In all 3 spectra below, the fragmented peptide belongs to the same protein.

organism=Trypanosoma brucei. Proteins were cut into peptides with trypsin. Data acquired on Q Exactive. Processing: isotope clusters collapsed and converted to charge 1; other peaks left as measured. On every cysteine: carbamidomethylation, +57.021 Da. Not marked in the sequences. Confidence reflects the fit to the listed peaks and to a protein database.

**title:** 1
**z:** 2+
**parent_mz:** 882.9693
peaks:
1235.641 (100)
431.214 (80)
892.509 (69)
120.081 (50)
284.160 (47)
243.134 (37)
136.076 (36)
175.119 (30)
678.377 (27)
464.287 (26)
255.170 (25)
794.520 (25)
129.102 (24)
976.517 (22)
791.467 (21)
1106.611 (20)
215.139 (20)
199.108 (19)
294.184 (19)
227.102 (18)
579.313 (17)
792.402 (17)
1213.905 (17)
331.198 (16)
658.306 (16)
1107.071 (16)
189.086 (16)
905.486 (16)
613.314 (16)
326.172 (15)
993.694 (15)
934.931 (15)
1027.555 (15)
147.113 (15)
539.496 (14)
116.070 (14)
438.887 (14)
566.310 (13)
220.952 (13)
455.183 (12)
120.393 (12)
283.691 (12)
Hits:
1. STIEVEDVTLVDGLFK [99%]
Labelled peaks: immonium F (120.081), y1-18 (129.102), y1 (147.113), b2 (189.086), internal-TI (215.139), internal-IE (243.134), b3-18 (284.160), y2 (294.184), b4 (431.214), y4 (464.287), y5 (579.313), y6 (678.377), y7 (791.467), y8 (892.509), y10 (1106.611), y11 (1235.641)

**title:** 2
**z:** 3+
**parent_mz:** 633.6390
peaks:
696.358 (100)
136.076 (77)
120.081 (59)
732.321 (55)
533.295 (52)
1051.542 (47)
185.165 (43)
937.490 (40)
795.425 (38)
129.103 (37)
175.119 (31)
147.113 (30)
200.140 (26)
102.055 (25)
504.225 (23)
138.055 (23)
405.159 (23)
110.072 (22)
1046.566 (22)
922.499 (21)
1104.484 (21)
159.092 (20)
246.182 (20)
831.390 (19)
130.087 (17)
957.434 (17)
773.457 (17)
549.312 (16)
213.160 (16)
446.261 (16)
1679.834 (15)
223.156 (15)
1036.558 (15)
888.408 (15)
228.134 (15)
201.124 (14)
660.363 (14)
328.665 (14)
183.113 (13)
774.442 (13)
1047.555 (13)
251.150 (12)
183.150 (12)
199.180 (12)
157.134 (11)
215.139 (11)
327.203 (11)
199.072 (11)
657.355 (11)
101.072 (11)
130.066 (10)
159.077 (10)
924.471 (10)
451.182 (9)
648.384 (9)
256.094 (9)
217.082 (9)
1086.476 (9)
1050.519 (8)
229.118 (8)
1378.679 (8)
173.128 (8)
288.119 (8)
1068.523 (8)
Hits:
1. VPFCPMVGSEVYSAEVK [98%]
Labelled peaks: immonium E (102.055), immonium F (120.081), y1-18 (129.103), y1-17 (130.087), immonium Y (136.076), y1 (147.113), internal-SA (159.077), internal-SE-18 (199.072), internal-EV-28 (201.124), internal-SE (217.082), internal-EV (229.118), y2 (246.182), internal-SAE (288.119), internal-PFC (405.159), y4 (446.261), internal-YSAE (451.182), b4 (504.225), y5 (533.295), y6 (696.358), b6 (732.321), y7 (795.425), b7 (831.390), b8 (888.408), y8 (924.471), b9-18 (957.434), y10-18 (1050.519), y10 (1068.523), b10-18 (1086.476), b10 (1104.484)

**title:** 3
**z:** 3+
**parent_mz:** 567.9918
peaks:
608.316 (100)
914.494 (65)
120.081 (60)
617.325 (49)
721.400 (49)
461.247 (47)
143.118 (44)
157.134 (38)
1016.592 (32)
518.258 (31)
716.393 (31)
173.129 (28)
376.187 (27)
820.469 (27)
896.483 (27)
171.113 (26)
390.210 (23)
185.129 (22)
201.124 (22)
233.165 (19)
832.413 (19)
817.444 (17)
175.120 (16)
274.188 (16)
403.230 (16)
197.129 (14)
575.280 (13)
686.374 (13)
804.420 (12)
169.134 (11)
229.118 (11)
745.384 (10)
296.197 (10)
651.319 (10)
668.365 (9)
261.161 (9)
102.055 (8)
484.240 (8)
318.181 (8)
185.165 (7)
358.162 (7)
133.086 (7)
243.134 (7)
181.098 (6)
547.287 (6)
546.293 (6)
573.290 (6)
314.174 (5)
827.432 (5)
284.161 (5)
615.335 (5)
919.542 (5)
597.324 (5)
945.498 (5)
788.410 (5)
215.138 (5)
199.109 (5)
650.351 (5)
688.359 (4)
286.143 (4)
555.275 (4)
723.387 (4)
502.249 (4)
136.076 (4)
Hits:
1. ALESTLAPVVIFATNR [99%]
Labelled peaks: immonium E (102.055), immonium F (120.081), a2 (157.134), internal-PV-28 (169.134), y1 (175.120), b2 (185.129), internal-PV (197.129), internal-TL (215.138), internal-IF-28 (233.165), internal-LE (243.134), internal-IF (261.161), internal-PVV (296.197), b3 (314.174), y3 (390.210), y4 (461.247), b5-18 (484.240), b5 (502.249), b6-18 (597.324), y5 (608.316), b6 (615.335), b7-18 (668.365), b7 (686.374), y6 (721.400), y7 (820.469), y8 (919.542), y9 (1016.592)

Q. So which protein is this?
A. RuvB-like helicase (Tb04.2L9.390, Q581V4).

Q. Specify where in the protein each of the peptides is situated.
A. VPFCPMVGSEVYSAEVK (94-110), ALESTLAPVVIFATNR (321-336), STIEVEDVTLVDGLFK (425-440).

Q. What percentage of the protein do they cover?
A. 11%, that is 49 of 459 residues.